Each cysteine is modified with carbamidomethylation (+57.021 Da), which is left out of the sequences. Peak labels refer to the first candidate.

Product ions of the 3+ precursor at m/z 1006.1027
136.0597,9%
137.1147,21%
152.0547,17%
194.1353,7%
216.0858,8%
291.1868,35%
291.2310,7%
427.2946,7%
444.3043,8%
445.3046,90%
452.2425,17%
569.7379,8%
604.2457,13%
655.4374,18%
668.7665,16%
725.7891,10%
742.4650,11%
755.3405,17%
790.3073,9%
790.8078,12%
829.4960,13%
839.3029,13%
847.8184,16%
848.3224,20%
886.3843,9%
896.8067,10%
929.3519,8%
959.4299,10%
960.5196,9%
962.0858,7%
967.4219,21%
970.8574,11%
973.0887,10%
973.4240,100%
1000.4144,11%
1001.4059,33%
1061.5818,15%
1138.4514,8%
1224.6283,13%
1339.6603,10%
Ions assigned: {"137.11": "y1-H2O", "194.14": "GK(+8) internal", "291.19": "PGK(+8) internal", "291.23": "y2", "427.29": "y4-H2O", "445.30": "y4", "452.24": "b4", "569.74": "b10++", "604.25": "b11-H3PO4++", "655.44": "y6", "668.77": "b12-H3PO4++", "725.79": "b13-H3PO4++", "742.47": "y7", "755.34": "b7", "790.31": "b14-H3PO4++", "790.81": "b14-H3PO4++ iso1", "829.50": "y8", "839.30": "b14++", "847.82": "b15-H3PO4++", "848.32": "b15-H3PO4++ iso1", "886.38": "b8", "896.81": "b15++", "929.35": "b16-H3PO4++", "959.43": "y17-H3PO4++", "960.52": "y9", "973.42": "prec-H3PO4+++", "1000.41": "prec-NH3+++", "1001.41": "b9", "1061.58": "y10", "1138.45": "b10", "1224.63": "y11", "1339.66": "y12"}
Proposed peptides:
1. GR(+10)LDSSEMDHS(ph)ENEDYTMSSPLPGK(+8)K(+8) | 99%
Chemical formula: C101[13C]18H189N26[15N]8O50PS2
Theoretical neutral mass: 3015.2837 Da
Backbone bonds with an ion: 14 of 25
Protein match: Sister chromatid cohesion protein PDS5 homolog B (PDS5B, Q9NTI5)
Measured neutral mass: 3015.286 Da
Residues the ladder does not order: G1-D4, S5-E7, S11-E14, P21-L22, P23-G24

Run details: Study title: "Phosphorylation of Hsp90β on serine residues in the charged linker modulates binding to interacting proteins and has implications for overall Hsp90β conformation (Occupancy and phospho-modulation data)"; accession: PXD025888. Organism: Homo sapiens. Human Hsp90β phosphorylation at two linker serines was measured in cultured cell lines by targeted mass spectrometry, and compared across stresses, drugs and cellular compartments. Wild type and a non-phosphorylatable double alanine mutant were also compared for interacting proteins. The measurements were made on Orbitrap Fusion.